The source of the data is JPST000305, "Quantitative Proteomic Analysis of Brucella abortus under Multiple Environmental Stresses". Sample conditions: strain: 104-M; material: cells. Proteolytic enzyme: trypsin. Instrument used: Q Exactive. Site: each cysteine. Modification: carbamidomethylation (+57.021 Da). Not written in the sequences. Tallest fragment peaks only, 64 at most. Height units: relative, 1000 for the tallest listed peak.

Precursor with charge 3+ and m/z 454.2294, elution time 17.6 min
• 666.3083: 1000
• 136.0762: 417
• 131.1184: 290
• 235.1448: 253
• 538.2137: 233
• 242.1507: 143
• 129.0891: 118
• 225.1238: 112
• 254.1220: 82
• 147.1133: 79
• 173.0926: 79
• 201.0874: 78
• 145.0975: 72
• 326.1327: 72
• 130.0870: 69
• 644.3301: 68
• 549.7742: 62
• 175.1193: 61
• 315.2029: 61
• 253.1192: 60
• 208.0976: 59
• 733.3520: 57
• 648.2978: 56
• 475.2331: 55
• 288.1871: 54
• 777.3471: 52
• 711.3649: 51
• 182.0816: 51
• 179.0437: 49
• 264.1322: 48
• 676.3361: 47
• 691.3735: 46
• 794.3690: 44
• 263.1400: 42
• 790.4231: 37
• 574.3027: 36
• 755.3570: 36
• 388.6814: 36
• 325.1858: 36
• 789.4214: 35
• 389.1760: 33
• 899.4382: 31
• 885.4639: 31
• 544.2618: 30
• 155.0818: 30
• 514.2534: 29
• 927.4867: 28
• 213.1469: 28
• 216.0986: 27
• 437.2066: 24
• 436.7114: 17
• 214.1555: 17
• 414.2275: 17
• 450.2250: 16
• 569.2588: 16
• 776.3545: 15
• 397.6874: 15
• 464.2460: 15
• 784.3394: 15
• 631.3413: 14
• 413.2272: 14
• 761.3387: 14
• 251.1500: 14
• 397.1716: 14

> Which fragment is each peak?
{"y1 +K": 147.1133, "y3 +PA": 315.2029, "y4 +C": 475.2331, "y5 +V": 574.3027, "y6 +H": 711.3649, "y8 +ST": 899.4382, "y8^2+": 450.2250, "y10^2+ +GA": 514.2534, "y11^2+ +A": 549.7742, "b2 +YV": 263.1400, "y1-NH3": 130.0870, "a2": 235.1448, "internal GAS": 216.0986, "Y immonium": 136.0762}

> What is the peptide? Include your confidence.
YVAGASTHVCPAK
Match probability: 99%